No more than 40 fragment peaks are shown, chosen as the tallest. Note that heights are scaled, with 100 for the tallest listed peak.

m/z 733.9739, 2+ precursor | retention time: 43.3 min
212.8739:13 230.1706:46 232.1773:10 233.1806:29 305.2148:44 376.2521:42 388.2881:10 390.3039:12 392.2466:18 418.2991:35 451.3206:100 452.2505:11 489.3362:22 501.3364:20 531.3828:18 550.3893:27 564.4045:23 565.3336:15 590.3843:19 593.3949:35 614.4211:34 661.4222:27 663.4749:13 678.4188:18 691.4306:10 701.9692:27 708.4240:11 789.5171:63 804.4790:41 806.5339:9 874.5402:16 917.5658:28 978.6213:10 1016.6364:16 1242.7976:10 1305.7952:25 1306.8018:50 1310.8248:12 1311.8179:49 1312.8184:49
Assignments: 305.2148 is whole tag, 376.2521 is b1, 451.3206 is y1, 489.3362 is b2, 550.3893 is y2, 590.3843 is b3, 661.4222 is b4, 663.4749 is y3, 804.4790 is b5, 806.5339 is y4, 917.5658 is b6, 978.6213 is y6, 1016.6364 is b7
Ranking:
#1 (tmtpro)-ALTAE(me)IVK(tmtpro) (prob. 0.90)
PTMs: a TMTpro tag on the N-terminus, methylation on E5 and a TMTpro tag on K8 | Monoisotopic mass: 1465.9365 Da | Species: Homo sapiens | Order not fixed by the main ion series: none

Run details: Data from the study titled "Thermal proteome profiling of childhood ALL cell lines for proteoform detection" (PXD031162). Organism: Homo sapiens. Experimental condition: material: cells; health: childhood B cell precursor acute lymphoblastic leukemia; extract: soluble protein after heat treatment; fraction: 56. The proteins were cleaved with trypsin. The measurements used Q Exactive HF as the mass spectrometer and HCD for fragmentation.